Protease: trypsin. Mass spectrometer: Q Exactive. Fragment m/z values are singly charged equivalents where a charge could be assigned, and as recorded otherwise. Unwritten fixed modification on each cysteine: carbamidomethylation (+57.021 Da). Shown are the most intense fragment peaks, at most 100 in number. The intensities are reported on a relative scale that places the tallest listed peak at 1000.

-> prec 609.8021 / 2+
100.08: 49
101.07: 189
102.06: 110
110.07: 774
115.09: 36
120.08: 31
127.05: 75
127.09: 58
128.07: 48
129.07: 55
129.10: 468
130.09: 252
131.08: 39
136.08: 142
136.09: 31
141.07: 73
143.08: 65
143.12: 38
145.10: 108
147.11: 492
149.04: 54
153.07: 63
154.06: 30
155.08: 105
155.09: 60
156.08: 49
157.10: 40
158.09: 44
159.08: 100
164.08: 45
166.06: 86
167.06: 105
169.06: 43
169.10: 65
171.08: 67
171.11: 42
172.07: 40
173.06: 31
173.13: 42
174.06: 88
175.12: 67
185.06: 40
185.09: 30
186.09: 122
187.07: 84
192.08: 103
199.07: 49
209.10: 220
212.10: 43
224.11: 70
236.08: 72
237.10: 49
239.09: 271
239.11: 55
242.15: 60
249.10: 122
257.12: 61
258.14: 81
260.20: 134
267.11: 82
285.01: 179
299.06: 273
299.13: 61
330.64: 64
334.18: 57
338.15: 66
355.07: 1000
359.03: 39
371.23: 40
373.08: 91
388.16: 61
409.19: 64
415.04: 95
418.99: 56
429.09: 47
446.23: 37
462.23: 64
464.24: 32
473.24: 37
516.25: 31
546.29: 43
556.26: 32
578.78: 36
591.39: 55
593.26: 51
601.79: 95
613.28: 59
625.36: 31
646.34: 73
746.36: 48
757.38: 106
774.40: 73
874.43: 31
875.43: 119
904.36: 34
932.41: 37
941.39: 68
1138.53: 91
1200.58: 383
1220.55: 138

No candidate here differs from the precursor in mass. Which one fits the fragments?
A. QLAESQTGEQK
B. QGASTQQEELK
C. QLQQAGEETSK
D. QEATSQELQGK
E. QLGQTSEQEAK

Answer: B, QGASTQQEELK. Matched b and y ions: 2 for A, 7 for B, 3 for C, 1 for D and 2 for E.

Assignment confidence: firm, 99%
Fragment assignments: 101.07 a1+ | 102.06 imm(E) | 129.10 y1-H2O+ | 130.09 y1-NH3+ | 147.11 y1+ | 158.09 a2+ | 169.06 b2-NH3+ | 186.09 b2+ | 239.11 b3-H2O+ | 257.12 b3+ | 260.20 y2+ | 371.23 y3-H2O+ | 646.34 y5+ | 757.38 y6-NH3+ | 774.40 y6+ | 875.43 y7+ | 941.39 b9-H2O+